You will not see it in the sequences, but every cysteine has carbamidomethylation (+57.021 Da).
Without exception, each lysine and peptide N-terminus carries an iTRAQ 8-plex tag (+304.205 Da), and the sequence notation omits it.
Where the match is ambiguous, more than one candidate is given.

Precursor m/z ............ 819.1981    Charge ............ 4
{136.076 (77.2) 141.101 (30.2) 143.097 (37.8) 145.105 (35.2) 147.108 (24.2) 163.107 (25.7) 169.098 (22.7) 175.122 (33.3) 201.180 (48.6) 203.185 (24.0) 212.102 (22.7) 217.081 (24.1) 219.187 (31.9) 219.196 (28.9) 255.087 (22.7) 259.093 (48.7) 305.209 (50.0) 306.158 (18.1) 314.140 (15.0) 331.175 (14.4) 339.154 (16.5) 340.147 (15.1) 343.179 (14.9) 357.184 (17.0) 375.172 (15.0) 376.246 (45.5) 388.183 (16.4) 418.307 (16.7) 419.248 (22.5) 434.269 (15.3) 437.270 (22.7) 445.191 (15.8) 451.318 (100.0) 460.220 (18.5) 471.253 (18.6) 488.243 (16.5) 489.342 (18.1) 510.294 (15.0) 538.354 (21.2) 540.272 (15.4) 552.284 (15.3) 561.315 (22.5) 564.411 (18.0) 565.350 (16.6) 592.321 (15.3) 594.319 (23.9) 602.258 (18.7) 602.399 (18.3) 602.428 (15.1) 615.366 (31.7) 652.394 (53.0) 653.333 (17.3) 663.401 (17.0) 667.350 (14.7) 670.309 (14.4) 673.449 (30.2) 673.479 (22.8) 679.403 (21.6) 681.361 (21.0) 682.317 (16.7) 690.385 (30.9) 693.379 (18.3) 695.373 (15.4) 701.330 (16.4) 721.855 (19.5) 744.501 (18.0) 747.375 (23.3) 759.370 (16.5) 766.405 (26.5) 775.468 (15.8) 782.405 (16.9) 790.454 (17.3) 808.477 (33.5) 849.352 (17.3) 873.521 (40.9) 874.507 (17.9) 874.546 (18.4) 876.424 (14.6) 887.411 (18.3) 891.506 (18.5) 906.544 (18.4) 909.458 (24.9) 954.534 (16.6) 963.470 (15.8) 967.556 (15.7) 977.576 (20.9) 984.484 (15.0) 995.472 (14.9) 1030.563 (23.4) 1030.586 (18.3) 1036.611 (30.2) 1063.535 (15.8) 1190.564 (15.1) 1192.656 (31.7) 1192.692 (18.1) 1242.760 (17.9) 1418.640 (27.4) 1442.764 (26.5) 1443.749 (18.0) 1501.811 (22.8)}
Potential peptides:
1. ALIAAEYVGVQVELAPNFEM(ox)GVSNK (confident)
Backbone bonds with an ion: 13 of 24 | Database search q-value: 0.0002 | Neutral mass: 3272.763 Da | Stretches of unproven order: V8-G9, V10-A15, P16-M20, G21-V22
Peaks accounted for: 136.076 [immonium Y] | 376.246 [b(1)] | 451.318 [y(1)] | 489.342 [b(2)] | 565.350 [y(2)] | 602.428 [b(3)] | 652.394 [y(3)] | 673.449 [b(4)] | 721.855 [y(10)(2+)] | 744.501 [b(5)] | 808.477 [y(5)] | 873.521 [b(6)] | 1036.611 [b(7)] | 1192.692 [b(9)]

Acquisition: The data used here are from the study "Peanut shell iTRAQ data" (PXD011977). The origin of the sample is Arachis hypogaea. The sample: run type: fraction series; material: shell; extract: high-pH reversed-phase peptide fraction; itraq channels: mixed treatment conditions. The protein sample was treated with trypsin for digestion. Mass spectrometer used: TripleTOF 5600.